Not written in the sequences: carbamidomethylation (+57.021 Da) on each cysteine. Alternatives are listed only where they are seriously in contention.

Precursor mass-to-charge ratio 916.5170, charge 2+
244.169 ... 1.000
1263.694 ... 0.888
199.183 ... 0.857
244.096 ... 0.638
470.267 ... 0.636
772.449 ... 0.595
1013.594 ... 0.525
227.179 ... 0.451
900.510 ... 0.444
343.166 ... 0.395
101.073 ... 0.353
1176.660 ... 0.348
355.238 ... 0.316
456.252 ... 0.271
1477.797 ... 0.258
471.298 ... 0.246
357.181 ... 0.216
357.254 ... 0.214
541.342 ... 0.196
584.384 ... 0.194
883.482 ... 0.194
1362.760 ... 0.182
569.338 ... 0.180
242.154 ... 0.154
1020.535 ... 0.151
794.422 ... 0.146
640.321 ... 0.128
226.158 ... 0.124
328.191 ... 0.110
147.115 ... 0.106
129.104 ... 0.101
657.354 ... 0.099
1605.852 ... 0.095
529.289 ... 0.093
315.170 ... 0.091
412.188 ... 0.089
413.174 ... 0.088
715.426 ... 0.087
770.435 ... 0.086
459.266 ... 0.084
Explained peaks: 147.115 y1+; 244.169 y2+; 357.254 y3+; 471.298 y4+; 584.384 y5+; 715.426 y6+; 772.449 y7+; 900.510 y8+; 1013.594 y9+; 1176.660 y10+; 1263.694 y11+; 1362.760 y12+; 1477.797 y13+; 1605.852 y14+; 227.179 b2+; 355.238 b3+; 470.267 b4+; 569.338 b5+; 129.104 y1-H2O+; 226.158 y2-H2O+; 883.482 y8-NH3+; 794.422 y14-H2O++; 199.183 a2+; 541.342 a5+; 242.154 internal IQ; 244.096 internal QD; 343.166 internal QDV; 357.181 internal IQD; 456.252 internal IQDV; 101.073 immonium Q
First choice: LIQDVSYLQGMLNLPK, probability 0.99
Modified residues: none
Matched intensity: 91%
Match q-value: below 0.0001

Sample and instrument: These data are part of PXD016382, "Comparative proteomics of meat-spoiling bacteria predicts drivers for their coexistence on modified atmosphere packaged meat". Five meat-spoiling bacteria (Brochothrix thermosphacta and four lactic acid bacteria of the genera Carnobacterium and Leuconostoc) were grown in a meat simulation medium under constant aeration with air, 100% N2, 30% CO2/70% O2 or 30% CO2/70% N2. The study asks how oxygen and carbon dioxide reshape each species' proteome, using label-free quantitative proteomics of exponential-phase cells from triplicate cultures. Conditions of this sample: material: bacterial cells; medium: meat simulation medium; time: exponential growth phase. Proteolysis: trypsin. Mass spectrometer: Q Exactive HF-X. Fragmentation method: HCD.